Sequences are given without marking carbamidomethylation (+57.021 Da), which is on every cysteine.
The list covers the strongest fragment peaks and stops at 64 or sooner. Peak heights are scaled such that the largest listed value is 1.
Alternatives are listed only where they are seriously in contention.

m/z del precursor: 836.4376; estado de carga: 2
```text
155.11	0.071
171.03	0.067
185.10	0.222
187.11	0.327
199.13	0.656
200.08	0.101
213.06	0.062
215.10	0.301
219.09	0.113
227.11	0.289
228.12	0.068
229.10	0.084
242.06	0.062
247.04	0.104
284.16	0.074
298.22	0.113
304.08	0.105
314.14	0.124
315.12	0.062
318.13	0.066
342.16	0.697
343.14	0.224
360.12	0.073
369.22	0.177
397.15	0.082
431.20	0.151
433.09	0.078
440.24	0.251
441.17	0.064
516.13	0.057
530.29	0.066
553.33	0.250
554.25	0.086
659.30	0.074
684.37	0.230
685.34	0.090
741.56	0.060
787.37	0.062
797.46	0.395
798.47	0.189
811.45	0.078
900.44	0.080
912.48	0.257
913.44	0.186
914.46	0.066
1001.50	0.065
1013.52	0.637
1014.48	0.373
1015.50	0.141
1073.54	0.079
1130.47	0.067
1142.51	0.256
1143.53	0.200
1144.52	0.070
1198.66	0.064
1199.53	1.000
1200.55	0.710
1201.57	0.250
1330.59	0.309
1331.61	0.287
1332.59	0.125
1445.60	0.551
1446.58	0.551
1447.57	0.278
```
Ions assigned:
y1 +R[Label:13C(6)15N(4)]: 185.10
y2 +L: 298.22
y3 +A: 369.22
y4 +A: 440.24
y5 +L: 553.33
y6 +M: 684.37
y7 +L: 797.46
y8 +D: 912.48
y9 +T: 1013.52
y10 +E: 1142.51
y11 +G: 1199.53
y12 +M: 1330.59
y13 +D: 1445.60
b2 +LL: 227.11
b3 +D: 342.16
b5 +MG: 530.29
b6 +E: 659.30
a2: 199.13
a3: 314.14
y4 iso1: 441.17
y5 iso1: 554.25
y6 iso1: 685.34
y7 iso1: 798.47
y8 iso1: 913.44
y9 iso1: 1014.48
y10 iso1: 1143.53
y11 iso1: 1200.55
y12 iso1: 1331.61
y13 iso1: 1446.58
Best candidate: LLDMGETDLMLAALR[Label:13C(6)15N(4)]
Probability: 99%
Chemical formula: C65[13C]6H124N14[15N]4O23S2
Theoretical neutral mass: 1670.8611 Da
Intensity explained: 71%
Bonds covered: 13 of 14
Protein: Protein unc-45 homolog A (UNC45A, Q9H3U1)
Position in protein: 203-217

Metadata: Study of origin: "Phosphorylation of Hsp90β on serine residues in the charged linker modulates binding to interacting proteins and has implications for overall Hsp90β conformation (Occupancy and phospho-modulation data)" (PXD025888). In terms of species, the sample is from Homo sapiens. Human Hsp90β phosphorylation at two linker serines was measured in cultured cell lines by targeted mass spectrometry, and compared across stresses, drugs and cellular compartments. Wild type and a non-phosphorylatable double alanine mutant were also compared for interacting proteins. Spectra from Orbitrap Fusion. Fragment masses are of low resolution, good to about 0.5 m/z.